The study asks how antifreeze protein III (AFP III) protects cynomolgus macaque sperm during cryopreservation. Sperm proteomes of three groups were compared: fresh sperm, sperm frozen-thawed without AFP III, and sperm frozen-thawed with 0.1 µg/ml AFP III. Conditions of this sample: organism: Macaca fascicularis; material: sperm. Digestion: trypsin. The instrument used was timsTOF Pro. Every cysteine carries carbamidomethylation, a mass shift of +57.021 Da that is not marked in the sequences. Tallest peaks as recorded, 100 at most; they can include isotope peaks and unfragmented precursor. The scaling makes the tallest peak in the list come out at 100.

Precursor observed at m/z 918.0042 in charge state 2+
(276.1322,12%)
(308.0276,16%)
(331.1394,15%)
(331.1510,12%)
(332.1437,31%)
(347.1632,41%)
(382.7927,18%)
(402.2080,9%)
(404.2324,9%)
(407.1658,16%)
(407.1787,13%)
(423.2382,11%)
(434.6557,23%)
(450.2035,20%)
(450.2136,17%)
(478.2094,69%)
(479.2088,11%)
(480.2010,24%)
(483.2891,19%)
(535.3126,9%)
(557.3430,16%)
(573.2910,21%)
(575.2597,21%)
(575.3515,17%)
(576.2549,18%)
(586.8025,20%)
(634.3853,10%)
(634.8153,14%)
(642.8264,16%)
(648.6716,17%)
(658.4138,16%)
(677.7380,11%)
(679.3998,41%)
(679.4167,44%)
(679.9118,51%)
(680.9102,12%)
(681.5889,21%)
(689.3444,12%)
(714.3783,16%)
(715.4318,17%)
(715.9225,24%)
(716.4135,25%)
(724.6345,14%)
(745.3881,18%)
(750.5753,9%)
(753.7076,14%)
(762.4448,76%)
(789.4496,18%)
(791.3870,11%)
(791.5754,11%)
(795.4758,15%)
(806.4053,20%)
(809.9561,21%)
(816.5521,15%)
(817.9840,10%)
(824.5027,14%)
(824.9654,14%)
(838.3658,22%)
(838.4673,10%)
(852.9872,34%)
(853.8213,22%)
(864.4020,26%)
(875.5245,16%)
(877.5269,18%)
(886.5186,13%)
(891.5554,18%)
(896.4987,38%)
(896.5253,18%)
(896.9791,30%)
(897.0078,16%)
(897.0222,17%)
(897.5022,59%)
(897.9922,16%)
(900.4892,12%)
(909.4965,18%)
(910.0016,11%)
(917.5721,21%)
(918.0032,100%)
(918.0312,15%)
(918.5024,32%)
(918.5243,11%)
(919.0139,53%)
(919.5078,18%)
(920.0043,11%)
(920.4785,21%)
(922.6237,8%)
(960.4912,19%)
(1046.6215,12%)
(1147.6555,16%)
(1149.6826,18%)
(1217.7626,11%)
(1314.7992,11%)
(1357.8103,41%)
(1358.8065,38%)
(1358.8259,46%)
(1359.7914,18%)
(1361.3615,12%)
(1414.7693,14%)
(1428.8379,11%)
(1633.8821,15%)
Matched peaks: 535.3126 (y4); 634.3853 (y5 +V); 762.4448 (y6 +Q); 875.5245 (y7 +L); 1046.6215 (y8 +K(carb)); 1147.6555 (y9 +T); 1357.8103 (y11 +PL); 679.4167 (y11++); 1428.8379 (y12 +A); 407.1787 (b4); 478.2094 (b5 +A); 575.2597 (b6 +P); 960.4912 (b9 +LTK(carb)); 332.1437 (b3-H2O); 450.2136 (a5); 909.4965 (prec-NH3++); 918.0032 (prec++); 276.1322 (int AFG); 483.2891 (int PLTK(carb)); 479.2088 (b5 13C); 910.0016 (prec-NH3++ 13C); 918.5024 (prec++ 13C); 1358.8065 (y11 13C)
Ranked matches: {"MAFGAPLTK(carb)LQVIQFK": "40%"}
Precursor neutral mass: 1833.994 Da